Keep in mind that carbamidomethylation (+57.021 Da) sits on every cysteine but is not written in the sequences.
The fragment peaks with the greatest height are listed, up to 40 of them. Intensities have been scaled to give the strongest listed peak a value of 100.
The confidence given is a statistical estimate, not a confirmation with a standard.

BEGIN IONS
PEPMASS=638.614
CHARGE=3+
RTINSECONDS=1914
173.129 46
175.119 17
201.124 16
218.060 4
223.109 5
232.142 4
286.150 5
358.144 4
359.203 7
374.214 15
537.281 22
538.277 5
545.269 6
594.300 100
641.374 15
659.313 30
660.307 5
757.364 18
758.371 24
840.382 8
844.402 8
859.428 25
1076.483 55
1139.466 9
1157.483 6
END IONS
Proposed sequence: LTHSNTGEDDSYGYAQR - probable, 90%
Mods: none | Calculated mass: 1912.8187 Da | Backbone bonds with an ion: 7 of 16 | Order not fixed by the main ion series: L1-E8, A15-Q16
Fragment assignments: 175.119 y1 | 374.214 y3 | 537.281 y4 | 594.300 y5 | 757.364 y6 | 844.402 y7 | 840.382 b8 | 1157.483 b11 | 286.150 y2-NH3 | 1139.466 b11-H2O

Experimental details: Sample details: organism: Thalassiosira pseudonana; strain: CCMP1335; material: whole cells; treatment: cobalt added (no zinc); time: log phase; medium: EDTA-buffered trace metal seawater medium. enzyme=trypsin. The experiment used Q Exactive as its mass spectrometer.